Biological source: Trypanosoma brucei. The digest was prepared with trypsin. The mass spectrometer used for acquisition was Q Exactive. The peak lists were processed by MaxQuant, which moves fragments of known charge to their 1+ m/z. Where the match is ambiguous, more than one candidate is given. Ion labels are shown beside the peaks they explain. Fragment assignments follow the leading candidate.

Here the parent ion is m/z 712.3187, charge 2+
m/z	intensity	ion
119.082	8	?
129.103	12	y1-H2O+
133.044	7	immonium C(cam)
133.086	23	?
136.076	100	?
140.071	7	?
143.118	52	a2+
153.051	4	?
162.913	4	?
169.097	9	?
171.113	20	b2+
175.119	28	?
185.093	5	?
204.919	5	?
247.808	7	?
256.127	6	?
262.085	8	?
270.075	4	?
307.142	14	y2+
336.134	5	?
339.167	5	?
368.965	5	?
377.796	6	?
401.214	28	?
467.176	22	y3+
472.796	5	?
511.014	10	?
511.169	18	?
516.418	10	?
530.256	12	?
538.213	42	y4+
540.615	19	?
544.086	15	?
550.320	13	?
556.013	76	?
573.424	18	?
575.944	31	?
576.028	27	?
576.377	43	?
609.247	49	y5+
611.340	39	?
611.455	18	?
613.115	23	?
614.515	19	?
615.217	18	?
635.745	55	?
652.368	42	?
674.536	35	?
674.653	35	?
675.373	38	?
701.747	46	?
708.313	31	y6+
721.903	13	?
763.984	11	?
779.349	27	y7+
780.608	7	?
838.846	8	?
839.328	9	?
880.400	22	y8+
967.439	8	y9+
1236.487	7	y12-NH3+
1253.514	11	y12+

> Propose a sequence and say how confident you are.
AVDNGSTAVAAC[+57.0215]C[+57.0215]K [confident, 99%]

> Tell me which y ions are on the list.
y2, y3, y4, y5, y6, y7, y8, y9 and y12.

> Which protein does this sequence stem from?
Proteasome alpha 7 subunit (Tb03.27F10.710, D6XCY8), residues 28 to 41.

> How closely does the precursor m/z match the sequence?
Computed m/z 712.3189, giving -0.2 ppm error.

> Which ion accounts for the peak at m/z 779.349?
m/z 779.349 is assigned as y7+, that is, the last 7 residues (AVAACCK), charge 1+.